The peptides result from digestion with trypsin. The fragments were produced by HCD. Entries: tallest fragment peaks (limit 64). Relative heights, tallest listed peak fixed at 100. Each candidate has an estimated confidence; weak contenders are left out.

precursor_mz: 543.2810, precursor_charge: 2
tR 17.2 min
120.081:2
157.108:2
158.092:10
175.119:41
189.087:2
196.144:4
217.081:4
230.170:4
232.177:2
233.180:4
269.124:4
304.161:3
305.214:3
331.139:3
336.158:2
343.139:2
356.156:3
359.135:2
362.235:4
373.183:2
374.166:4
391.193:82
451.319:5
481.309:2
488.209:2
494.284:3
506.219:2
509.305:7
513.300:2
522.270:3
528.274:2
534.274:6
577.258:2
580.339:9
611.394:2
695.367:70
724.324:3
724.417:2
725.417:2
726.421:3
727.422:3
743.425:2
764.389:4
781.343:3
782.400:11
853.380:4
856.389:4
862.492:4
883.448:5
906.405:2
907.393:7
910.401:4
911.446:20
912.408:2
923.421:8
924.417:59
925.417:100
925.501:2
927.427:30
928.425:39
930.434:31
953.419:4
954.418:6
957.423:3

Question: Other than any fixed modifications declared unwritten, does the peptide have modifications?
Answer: Modified: yes (a TMTpro tag on the N-terminus).

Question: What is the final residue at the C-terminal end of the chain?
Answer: That is arginine (R).

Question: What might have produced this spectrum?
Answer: (tmtpro)-GFADSER
Confidence: 0.99

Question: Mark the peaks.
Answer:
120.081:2 [Imm-F]
157.108:2 [y1-H2O]
158.092:10 [y1-NH3]
175.119:41 [y1]
189.087:2 [SE-CO internal]
196.144:4 [n/a]
217.081:4 [SE internal]
230.170:4 [n/a]
232.177:2 [n/a]
233.180:4 [n/a]
269.124:4 [n/a]
304.161:3 [y2]
305.214:3 [cleaved tag]
331.139:3 [n/a]
336.158:2 [n/a]
343.139:2 [n/a]
356.156:3 [n/a]
359.135:2 [n/a]
362.235:4 [b1]
373.183:2 [y3-H2O]
374.166:4 [y3-NH3]
391.193:82 [y3]
451.319:5 [n/a]
481.309:2 [a2]
488.209:2 [y4-H2O]
494.284:3 [n/a]
506.219:2 [y4]
509.305:7 [b2]
513.300:2 [n/a]
522.270:3 [n/a]
528.274:2 [n/a]
534.274:6 [precursor-H2O(2+)]
577.258:2 [y5]
580.339:9 [b3]
611.394:2 [n/a]
695.367:70 [b4]
724.324:3 [y6]
724.417:2 [n/a]
725.417:2 [n/a]
726.421:3 [n/a]
727.422:3 [n/a]
743.425:2 [n/a]
764.389:4 [b5-H2O]
781.343:3 [n/a]
782.400:11 [b5]
853.380:4 [n/a]
856.389:4 [n/a]
862.492:4 [n/a]
883.448:5 [a6]
906.405:2 [n/a]
907.393:7 [n/a]
910.401:4 [n/a]
911.446:20 [b6]
912.408:2 [n/a]
923.421:8 [n/a]
924.417:59 [n/a]
925.417:100 [n/a]
925.501:2 [n/a]
927.427:30 [n/a]
928.425:39 [n/a]
930.434:31 [n/a]
953.419:4 [n/a]
954.418:6 [n/a]
957.423:3 [n/a]

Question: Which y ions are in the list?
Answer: y1, y2, y3, y4, y5 and y6.

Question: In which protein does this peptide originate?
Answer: Formin-binding protein 1-like (Fnbp1l, Q8K012), residues 232 to 238.

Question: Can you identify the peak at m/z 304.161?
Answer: m/z 304.161 is identified as y2, representing the last 2 residues (ER), charge 1+.